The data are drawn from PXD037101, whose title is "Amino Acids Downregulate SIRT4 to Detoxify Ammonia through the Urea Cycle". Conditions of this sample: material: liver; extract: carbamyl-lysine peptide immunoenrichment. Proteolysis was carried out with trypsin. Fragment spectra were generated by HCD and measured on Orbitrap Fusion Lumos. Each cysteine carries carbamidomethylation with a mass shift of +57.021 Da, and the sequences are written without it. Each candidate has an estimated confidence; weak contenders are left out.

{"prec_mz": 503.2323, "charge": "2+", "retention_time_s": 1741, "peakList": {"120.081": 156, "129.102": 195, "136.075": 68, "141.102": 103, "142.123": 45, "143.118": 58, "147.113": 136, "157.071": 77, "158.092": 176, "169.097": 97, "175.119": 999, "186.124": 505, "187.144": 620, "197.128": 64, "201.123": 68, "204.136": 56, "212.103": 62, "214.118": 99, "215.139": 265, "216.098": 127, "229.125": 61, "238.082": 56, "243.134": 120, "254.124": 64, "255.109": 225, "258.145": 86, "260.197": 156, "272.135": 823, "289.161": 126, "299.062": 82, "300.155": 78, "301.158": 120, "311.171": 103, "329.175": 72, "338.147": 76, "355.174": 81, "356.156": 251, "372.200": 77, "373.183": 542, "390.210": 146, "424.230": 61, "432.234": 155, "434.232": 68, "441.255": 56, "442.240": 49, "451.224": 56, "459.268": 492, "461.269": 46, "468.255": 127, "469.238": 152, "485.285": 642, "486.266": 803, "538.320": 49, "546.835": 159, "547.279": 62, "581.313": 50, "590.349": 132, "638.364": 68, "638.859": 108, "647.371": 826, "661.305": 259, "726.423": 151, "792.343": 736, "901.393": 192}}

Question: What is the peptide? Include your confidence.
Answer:
1) NVMNDAWR, 95%

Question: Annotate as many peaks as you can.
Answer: 175.119 y(1); 792.343 y(6); 186.124 a(2); 661.305 y(5); 158.092 y(1)-NH3; 432.234 y(3); 214.118 b(2)

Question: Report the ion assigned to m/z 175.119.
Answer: The ion y(1) accounts for m/z 175.119: the last residue (R), charge 1+.

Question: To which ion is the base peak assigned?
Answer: The signal at m/z 175.119 is annotated y(1): the last residue (R), charge 1+.

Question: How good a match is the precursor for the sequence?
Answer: theoretical_mz=503.2322; error=+0.2 ppm.

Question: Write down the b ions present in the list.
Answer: b2.